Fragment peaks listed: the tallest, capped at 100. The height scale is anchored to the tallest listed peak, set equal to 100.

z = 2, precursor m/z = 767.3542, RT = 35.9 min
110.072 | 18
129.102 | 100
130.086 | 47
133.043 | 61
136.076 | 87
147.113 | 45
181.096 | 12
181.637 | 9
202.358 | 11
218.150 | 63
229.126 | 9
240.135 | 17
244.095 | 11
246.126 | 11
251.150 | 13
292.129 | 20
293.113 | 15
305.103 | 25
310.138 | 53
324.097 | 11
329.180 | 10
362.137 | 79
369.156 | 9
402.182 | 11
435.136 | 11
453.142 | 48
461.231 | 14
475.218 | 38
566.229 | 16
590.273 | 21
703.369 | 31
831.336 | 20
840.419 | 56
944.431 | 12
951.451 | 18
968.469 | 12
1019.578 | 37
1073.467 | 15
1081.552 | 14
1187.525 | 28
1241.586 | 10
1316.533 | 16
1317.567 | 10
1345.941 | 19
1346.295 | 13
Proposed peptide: (fo)-TYC(cam)LQHLENEAK - 0.85
Chemical formula: C65H100N18O23S | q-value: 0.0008 | Protein match: Phosphomannomutase (SMACR_00611, A0A8S8ZKK7) | Protein positions: 203-214 | Measured neutral mass: 1532.694 Da | Order not fixed by the main ion series: T1-Y2
Fragment ions: y1-H2O at 129.102; imm. Y at 136.076; y2 at 218.150; imm. C(cam) at 133.043; y7 at 840.419; b3 at 453.142; y1-NH3 at 130.086; y1 at 147.113; y6 at 703.369; b9 at 1187.525; y5 at 590.273; b6 at 831.336; imm. H at 110.072; y8-NH3 at 951.451; b4 at 566.229; b10 at 1316.533; b2 at 293.113; b8 at 1073.467; y9 at 1081.552; y4 at 461.231; internal-HL at 251.150; y8 at 968.469; b7 at 944.431; internal-C(cam)LQ at 402.182; b3-H2O at 435.136; internal-YC(cam) at 324.097; y10 at 1241.586; y3-H2O at 329.180

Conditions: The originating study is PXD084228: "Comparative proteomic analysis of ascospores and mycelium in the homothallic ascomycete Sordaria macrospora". Sample source (organism): Sordaria macrospora. Mycelium (liquid SWG, 4 days) or ascospores (solid SWG, 9-12 days) ground in liquid nitrogen, lysed; 12% SDS-PAGE lanes cut into 6 slices, in-gel digestion, C18 STAGE tips; nanoLC C18 on Q Exactive HF, data-dependent top-10 HCD. Recorded for this sample: genotype: wild type; medium: SWG medium. Digestion: trypsin. Spectra were recorded on Q Exactive HF using HCD fragmentation.